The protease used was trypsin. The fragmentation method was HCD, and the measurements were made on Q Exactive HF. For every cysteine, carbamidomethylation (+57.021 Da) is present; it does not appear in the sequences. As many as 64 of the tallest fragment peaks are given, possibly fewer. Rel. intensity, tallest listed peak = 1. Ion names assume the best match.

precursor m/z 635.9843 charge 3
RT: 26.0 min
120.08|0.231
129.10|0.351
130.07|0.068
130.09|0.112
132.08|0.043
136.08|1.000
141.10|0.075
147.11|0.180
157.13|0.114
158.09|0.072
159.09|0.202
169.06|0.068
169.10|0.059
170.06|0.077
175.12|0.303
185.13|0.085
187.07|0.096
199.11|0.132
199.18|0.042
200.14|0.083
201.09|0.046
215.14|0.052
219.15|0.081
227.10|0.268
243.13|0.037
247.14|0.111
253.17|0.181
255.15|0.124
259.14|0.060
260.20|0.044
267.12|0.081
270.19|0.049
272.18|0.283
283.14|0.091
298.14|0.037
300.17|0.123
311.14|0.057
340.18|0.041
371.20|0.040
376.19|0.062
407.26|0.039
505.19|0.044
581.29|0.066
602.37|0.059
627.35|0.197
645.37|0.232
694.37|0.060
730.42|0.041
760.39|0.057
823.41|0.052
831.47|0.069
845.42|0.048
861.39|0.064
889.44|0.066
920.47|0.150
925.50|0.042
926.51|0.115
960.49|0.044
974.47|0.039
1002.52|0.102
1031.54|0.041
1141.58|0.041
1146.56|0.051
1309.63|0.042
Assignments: 136.08 imm. Y, 158.09 y1-NH3+, 159.09 imm. W, 175.12 y1+, 272.18 a2+, 298.14 internal APE, 300.17 b2+, 371.20 b3+, 505.19 internal PEYD, 602.37 y5+, 730.42 y6+, 831.47 y7+, 960.49 y8+, 1031.54 y9+, 1146.56 y10+, 1309.63 y11+
Likeliest peptide: WLAPEYDAETQAEVKR, confident, 99%
PTMs: none
Formula: C85H128N22O28
Precursor mass error: +2.2 ppm
Intensity explained: 35%
Cleavages seen: 10 of 15
Order taken from the database: W1-L2, P4-E5, A12-K15
Probably mixed in: LRIEDALNATR (2+, m/z 636.36): 270.19 b2+, 627.35 b5+, 645.37 y6+, 760.39 y7+, 925.50 b8+, 1002.52 y9+